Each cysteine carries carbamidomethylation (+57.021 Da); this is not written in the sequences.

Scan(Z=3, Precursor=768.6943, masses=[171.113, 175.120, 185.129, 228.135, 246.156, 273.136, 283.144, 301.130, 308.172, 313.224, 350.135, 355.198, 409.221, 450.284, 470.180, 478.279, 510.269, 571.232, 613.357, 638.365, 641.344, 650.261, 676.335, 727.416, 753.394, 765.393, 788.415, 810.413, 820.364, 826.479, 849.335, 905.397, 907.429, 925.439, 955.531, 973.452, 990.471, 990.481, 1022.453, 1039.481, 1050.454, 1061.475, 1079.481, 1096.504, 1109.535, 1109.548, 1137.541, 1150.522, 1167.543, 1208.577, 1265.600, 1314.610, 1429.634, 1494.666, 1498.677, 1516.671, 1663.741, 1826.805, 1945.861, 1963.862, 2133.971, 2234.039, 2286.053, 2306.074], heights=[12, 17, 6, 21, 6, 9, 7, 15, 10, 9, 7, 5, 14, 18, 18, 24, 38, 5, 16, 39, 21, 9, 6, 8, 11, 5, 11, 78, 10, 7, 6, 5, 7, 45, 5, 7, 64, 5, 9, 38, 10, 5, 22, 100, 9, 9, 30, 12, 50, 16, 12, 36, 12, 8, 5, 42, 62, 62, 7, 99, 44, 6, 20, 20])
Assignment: AVGLHYFSDFAGNDGDKTYAR (99%)
Mods: none
Elemental formula: C103H146N28O33
Cleavages seen: 19 of 20
Protein: Porin OmpF (ompF, A0A7H8UKZ6)
Species: Enterobacter cloacae
Neutral mass: 2303.061 Da
Stretches of unproven order: A1-V2
Labelled peaks: 171.113 b2, 175.120 y1, 228.135 b3, 246.156 y2, 273.136 HY-CO internal, 301.130 HY internal, 308.172 GLH internal, 350.135 FSD internal, 409.221 y3, 450.284 a5, 478.279 b5, 510.269 y4, 638.365 y5, 641.344 b6, 753.394 y6, 788.415 b7, 810.413 y7, 905.397 y16-NH3++, 907.429 y8-H2O, 925.439 y8, 990.471 b9, 1022.453 y9-NH3, 1039.481 y9, 1079.481 y10-NH3, 1096.504 y10, 1109.548 a10, 1137.541 b10, 1150.522 y11-NH3, 1167.543 y11, 1208.577 b11, 1265.600 b12, 1314.610 y12, 1429.634 y13, 1494.666 b14, 1516.671 y14, 1663.741 y15, 1826.805 y16, 1945.861 y17-H2O, 1963.862 y17, 2133.971 y19

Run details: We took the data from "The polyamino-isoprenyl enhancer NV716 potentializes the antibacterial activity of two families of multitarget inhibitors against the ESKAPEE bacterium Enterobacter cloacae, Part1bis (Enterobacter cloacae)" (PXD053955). Sample from Enterobacter cloacae. Sample details: strain: ATCC 23355; material: cell lysate; extract: streptavidin enrichment of click-labelled proteins. The digest was prepared with trypsin. What were the spectra measured on? Q Exactive Plus. Charge deconvolution was applied to those fragments whose charge was readable.